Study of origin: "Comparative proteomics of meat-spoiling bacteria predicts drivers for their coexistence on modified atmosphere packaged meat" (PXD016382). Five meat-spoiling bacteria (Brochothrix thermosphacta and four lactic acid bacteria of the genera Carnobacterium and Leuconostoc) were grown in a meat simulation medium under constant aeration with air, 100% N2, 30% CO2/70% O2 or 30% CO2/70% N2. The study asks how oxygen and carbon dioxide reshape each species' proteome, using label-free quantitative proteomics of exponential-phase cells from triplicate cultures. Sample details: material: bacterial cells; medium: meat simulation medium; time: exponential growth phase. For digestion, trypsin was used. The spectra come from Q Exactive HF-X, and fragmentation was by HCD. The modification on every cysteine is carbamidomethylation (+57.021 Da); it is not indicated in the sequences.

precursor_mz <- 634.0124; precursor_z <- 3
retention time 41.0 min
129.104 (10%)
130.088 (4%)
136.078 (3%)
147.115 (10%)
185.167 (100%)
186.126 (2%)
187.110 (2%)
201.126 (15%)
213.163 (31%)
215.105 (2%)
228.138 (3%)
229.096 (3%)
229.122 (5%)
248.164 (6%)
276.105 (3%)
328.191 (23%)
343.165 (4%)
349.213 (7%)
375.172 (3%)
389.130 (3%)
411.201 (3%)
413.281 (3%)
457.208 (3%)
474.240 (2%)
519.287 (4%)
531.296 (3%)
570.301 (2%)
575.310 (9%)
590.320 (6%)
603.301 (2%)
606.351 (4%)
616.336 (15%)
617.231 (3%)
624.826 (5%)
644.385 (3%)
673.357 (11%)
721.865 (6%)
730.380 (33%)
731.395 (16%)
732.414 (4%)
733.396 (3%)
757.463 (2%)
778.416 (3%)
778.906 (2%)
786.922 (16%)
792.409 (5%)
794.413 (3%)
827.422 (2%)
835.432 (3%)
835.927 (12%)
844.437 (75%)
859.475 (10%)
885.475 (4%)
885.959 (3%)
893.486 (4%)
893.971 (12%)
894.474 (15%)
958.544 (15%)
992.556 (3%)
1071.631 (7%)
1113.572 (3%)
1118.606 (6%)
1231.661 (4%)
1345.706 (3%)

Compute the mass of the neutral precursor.
1899.015 Da, which is the difference m/z − 1.00728 multiplied by 3.

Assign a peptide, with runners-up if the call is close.
- LVDINNCIVQRPETTK | 0.99

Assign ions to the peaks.
129.10 -> y1-H2O, 130.09 -> y1-NH3, 147.12 -> y1, 185.17 -> a2, 187.11 -> int(VD-CO), 201.13 -> int(DI-CO), 213.16 -> b2, 215.11 -> int(VD), 228.14 -> int(IN), 229.10 -> int(NN), 229.12 -> int(DI), 248.16 -> y2, 328.19 -> b3, 343.17 -> int(DIN), 349.21 -> y3, 389.13 -> int(NNC), 457.21 -> int(DINN), 575.31 -> y5, 616.34 -> y10(2+), 673.36 -> y11(2+), 721.87 -> y12-NH3(2+), 730.38 -> y12(2+), 778.42 -> y13-NH3(2+), 786.92 -> y13(2+), 835.43 -> y14-H2O(2+), 835.93 -> y14-NH3(2+), 844.44 -> y14(2+), 859.48 -> y7, 893.97 -> y15(2+), 894.47 -> y15(2+) M+1, 958.54 -> y8, 1071.63 -> y9, 1231.66 -> y10, 1345.71 -> y11